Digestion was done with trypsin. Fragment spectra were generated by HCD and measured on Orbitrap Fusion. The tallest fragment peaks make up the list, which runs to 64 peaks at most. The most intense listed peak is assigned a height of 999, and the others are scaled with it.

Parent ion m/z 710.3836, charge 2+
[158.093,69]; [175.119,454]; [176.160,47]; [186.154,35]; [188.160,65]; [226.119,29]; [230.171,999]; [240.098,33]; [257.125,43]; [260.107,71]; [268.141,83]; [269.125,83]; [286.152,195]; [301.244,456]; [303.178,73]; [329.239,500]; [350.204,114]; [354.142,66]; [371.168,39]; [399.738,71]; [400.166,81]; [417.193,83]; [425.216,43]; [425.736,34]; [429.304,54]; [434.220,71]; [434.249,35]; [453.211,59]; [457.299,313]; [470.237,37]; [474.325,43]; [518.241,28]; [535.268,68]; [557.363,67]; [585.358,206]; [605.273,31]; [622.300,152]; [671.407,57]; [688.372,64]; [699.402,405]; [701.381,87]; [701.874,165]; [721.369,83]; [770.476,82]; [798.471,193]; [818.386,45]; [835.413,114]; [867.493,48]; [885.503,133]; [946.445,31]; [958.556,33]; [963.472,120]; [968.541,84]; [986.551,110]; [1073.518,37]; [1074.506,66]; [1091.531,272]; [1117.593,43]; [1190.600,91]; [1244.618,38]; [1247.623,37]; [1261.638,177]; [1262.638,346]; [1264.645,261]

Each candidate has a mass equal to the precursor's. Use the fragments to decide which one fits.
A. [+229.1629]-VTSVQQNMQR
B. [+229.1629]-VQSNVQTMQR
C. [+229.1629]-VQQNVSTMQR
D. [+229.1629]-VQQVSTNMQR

(C)
The b and y ions that match come to 7 for A, 11 for B, 17 for C and 11 for D.

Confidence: confident, 99%
Peaks accounted for:
158.09 y1-17
175.12 y1
230.17 whole tag
257.13 int QQ
260.11 int MQ
286.15 y2-17
301.24 a1
303.18 y2
329.24 b1
371.17 int QQN
417.19 y3-17
429.30 a2
434.22 y3
457.30 b2
470.24 int QQNV
518.24 y4-17
535.27 y4
557.36 a3
585.36 b3
605.27 y5-17
622.30 y5
671.41 a4
699.40 b4
701.38 p-18^2+
701.87 p-17^2+
721.37 y6
770.48 a5
798.47 b5
818.39 y7-17
835.41 y7
867.49 b6-18
885.50 b6
946.45 y8-17
958.56 a7
963.47 y8
968.54 b7-18
986.55 b7
1073.52 y9-18
1074.51 y9-17
1091.53 y9
1117.59 b8